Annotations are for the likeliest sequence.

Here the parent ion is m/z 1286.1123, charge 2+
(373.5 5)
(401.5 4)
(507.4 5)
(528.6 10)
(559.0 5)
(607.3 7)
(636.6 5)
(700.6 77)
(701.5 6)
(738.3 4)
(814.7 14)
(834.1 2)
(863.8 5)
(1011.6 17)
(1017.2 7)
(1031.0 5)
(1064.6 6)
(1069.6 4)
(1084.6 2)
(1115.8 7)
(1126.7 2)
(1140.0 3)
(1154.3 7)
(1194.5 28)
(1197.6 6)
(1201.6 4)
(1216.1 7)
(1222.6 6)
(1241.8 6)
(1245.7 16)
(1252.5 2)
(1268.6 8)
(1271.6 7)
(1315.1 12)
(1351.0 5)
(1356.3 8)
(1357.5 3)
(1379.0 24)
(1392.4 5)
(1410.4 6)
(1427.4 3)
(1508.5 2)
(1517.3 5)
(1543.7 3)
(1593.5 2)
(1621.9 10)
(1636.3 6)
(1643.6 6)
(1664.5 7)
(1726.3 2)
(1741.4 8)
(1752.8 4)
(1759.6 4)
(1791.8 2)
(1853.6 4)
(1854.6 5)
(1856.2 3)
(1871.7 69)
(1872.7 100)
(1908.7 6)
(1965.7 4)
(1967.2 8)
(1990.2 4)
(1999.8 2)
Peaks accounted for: y6 (700.6), b16 (1871.7), y12 (1379.0), y9-H2O (1011.6), y6+i (701.5), b9 (1064.6), b14 (1643.6), b4 (507.4), y3 (401.5), y10-H2O (1126.7)
Candidate: (+26.02)-M(+15.99)AYVVDLDDEYADTDIPTTLIR
Posterior probability: 0.40
Close rivals: none of these (0.60)
Neutral mass: 2570.210 Da

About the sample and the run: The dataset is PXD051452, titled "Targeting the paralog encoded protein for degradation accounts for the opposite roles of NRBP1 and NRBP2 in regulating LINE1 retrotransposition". The sample originates from Homo sapiens. Recorded for this sample: strain: MCF-7; material: cells; extract: immunoprecipitate, in-gel trypsin digest. The digestion used trypsin. Low-resolution MS/MS; allow 0.5 m/z on fragment masses.